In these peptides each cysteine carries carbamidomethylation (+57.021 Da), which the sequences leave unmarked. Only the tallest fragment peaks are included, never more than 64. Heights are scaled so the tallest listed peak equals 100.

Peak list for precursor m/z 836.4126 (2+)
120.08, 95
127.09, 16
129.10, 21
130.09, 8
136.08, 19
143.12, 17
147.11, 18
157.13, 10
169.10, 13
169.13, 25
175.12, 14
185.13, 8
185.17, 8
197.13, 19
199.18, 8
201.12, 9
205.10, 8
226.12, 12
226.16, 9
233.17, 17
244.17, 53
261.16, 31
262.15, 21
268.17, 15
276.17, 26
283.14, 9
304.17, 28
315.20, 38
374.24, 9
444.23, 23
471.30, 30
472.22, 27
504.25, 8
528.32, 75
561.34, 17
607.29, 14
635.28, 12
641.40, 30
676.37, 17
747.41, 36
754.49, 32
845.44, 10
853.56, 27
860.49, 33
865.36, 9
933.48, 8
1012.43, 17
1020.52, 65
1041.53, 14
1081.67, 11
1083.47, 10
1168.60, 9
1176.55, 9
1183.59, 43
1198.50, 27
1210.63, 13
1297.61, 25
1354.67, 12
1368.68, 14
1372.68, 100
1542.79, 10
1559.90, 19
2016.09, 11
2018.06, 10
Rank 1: VGFANYCLADFVAPK
Probability correct: 0.99
Modified residues: only the fixed ones | Chemical formula: C78H114N18O21S | Calculated mass: 1670.8127 Da | Precursor mass error: -1.2 ppm | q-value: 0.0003 | Observed mass: 1670.811 Da
Fragment ions: 120.08 (imm F); 1020.52 (y9); 244.17 (y2); 1183.59 (y10); 315.20 (y3); 747.41 (y7); 860.49 (y8); 304.17 (b3); 472.22 (b5-17); 276.17 (a3); 129.10 (a2); 136.08 (imm Y); 147.11 (y1); 561.34 (y5); 676.37 (y6); 268.17 (internal-VAP); 169.10 (internal-AP); 635.28 (b6-17); 157.13 (internal-LA-28); 226.16 (y2-18); 130.09 (y1-17); 205.10 (internal-GF); 185.13 (internal-LA)

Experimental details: Material from Enterobacter cloacae was analysed. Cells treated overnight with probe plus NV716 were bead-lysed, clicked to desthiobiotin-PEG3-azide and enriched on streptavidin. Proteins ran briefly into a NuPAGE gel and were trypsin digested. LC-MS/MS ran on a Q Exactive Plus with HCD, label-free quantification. Experimental condition: strain: ATCC 23355; material: cell lysate; extract: streptavidin enrichment of click-labelled proteins. The peptides result from digestion with trypsin. The instrument in this experiment was Q Exactive Plus. Multiply charged fragments may be listed at their singly charged m/z, since the data were charge-deconvoluted.